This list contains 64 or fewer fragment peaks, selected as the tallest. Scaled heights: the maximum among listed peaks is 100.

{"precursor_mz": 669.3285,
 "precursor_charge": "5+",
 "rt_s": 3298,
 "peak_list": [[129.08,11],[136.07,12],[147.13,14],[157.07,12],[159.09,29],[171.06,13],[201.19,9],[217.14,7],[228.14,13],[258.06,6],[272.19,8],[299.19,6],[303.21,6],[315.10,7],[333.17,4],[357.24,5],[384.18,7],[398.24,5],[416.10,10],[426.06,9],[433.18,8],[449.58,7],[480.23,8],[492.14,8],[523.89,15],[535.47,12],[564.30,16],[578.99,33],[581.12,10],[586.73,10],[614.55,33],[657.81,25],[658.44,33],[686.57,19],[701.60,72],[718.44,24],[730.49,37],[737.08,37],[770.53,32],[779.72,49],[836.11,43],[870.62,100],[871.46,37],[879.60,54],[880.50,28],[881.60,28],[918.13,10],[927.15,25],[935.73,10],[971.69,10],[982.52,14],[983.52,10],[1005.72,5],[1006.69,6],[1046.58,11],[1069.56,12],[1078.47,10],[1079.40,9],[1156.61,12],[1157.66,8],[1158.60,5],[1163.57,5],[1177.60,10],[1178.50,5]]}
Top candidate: SGSFRDPTDDVHGSVLSLASSASSTYSSQIRK (prob. 99%)
Chemical formula: C140H224N42O53
Theoretical neutral mass: 3341.6124 Da
Precursor error: -1.9 ppm
Share of listed intensity explained: 59%
Source protein: Neuron navigator 1 (Nav1, A0A087WSM9)
Protein positions: 59-90
Protein's organism: Mus musculus
Assigned peaks:
- y1-H2O, 129.08
- immonium Y, 136.07
- y1, 147.13
- y2, 303.21
- y3-H2O, 398.24
- y9 2+ or b5, 535.47
- y10 2+, 578.99
- b17 3+, 586.73
- y11 2+, 614.55
- b12 2+ or y12 2+, 657.81
- b13 2+, 686.57
- y13 2+, 701.60
- y6, 718.44
- y14 2+, 737.08
- b15 2+, 779.72
- b16 2+, 836.11
- b17-H2O 2+, 870.62
- b17 2+, 879.60
- b18-H2O 2+, 927.15
- b19 2+, 971.69
- y8, 982.52
- y8 isotope, 983.52
- y9, 1069.56
- b10, 1078.47
- y10, 1156.61
- y10 isotope, 1157.66
- b11, 1177.60
- b11 isotope, 1178.50

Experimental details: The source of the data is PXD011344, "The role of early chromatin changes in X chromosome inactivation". The sample was prepared from Mus musculus. Recorded for this sample: strain: TX1072 female embryonic stem cell line or derived clone; material: embryonic stem cell nuclear extract; extract: anti-FLAG immunoprecipitation, on-bead digest. Proteolysis: trypsin. Mass spectrometer: Orbitrap Fusion. Fragmentation method: HCD. Expect fragment mass errors of up to 0.5 m/z.